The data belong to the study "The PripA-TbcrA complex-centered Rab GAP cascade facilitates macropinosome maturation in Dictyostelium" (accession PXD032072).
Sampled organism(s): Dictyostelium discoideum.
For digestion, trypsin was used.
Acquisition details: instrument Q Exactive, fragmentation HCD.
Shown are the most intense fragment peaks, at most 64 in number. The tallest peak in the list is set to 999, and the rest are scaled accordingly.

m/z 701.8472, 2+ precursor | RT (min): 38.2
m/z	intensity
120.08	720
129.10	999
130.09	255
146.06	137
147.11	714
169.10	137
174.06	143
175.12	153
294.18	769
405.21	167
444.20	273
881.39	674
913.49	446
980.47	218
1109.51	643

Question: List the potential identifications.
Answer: (ac)-MNRPPQDVEFK (very high)

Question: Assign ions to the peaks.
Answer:
mz,ion
120.08,imm(F)
129.10,y1-H2O
130.09,y1-NH3
146.06,a1
147.11,y1
174.06,b1
294.18,y2
405.21,y3-H2O
444.20,b3
881.39,b7
1109.51,b9

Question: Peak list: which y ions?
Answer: y1 and y2.